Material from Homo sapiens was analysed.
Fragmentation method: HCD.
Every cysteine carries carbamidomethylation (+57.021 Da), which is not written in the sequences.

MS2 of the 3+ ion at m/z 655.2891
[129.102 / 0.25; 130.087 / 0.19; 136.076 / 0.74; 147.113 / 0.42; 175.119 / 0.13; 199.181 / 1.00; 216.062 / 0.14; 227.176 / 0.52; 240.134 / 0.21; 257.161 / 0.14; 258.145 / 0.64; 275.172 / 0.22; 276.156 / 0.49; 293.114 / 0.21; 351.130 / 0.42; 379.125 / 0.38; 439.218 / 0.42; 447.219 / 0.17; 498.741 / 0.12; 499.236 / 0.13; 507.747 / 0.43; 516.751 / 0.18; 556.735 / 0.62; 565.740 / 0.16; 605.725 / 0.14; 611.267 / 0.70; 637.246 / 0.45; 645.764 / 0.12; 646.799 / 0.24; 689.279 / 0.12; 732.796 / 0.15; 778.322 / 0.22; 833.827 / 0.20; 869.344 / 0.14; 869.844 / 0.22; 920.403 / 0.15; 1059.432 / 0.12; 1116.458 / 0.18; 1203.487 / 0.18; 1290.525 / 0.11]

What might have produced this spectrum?
  LLASDSSSSGGSHSEDGDQK 99%

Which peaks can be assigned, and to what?
147.113 [y1+], 275.172 [y2+], 447.219 [y4+], 778.322 [y7+], 1059.432 [y10+], 1116.458 [y11+], 1203.487 [y12+], 1290.525 [y13+], 645.764 [y13++], 689.279 [y14++], 732.796 [y15++], 833.827 [y17++], 869.344 [y18++], 227.176 [b2+], 129.102 [y1-H2O+], 130.087 [y1-NH3+], 257.161 [y2-H2O+], 258.145 [y2-NH3+], 637.246 [y13-NH3++], 199.181 [a2+], 869.844 [y18++ isotope]

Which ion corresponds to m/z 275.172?
The peak at m/z 275.172 is assigned to y2+, which represents the last 2 residues (QK), charge 1+.

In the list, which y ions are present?
y1, y2, y4, y7, y10, y11, y12, y13, y14, y15, y17 and y18.

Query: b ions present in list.
b2.

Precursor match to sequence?
The error is +2.6 ppm, given a calculated m/z of 655.2874.